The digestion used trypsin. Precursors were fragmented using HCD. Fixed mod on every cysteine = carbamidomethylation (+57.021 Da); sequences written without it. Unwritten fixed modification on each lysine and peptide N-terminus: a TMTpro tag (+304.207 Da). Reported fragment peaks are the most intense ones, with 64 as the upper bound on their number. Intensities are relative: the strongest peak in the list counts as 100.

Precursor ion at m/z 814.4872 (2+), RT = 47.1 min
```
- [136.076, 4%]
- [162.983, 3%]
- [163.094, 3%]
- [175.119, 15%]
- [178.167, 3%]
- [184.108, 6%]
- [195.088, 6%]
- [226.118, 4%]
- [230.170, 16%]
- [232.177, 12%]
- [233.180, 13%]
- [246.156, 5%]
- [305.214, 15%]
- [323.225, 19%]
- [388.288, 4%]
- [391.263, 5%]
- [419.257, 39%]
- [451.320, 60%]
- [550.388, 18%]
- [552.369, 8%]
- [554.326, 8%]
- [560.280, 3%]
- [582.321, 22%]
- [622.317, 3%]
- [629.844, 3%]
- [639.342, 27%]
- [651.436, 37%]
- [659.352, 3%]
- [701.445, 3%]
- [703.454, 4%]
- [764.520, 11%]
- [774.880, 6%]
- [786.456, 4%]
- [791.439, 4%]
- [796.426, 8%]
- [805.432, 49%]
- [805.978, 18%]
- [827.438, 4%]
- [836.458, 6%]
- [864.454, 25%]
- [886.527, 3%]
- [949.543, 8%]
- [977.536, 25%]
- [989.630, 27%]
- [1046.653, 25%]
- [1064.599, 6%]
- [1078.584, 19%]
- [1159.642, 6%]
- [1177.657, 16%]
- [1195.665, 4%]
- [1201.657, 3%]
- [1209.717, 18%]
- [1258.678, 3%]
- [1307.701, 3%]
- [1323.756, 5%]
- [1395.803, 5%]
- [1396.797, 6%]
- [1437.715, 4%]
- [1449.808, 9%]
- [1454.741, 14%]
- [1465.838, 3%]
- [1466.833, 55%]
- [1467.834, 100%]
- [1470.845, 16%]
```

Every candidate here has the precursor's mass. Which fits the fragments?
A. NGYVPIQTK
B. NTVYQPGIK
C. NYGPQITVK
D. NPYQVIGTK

Answer: C, NYGPQITVK. Matched b and y ions per candidate: 7 for A, 4 for B, 14 for C and 5 for D.

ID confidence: 0.99
Assignments:
  451.320 y1
  419.257 b1
  651.436 y3
  989.630 y6
  639.342 b3
  1046.653 y7
  864.454 b5
  977.536 b6
  582.321 b2
  1078.584 b7
  1209.717 y8
  805.978 prec-NH3++
  550.388 y2
  1177.657 b8
  305.214 intact tag
  764.520 y4
  554.326 a2
  949.543 a6
  1159.642 b8-H2O
  836.458 a5
  391.263 a1
  136.076 Imm-Y
  226.118 int(PQ)
  622.317 b3-NH3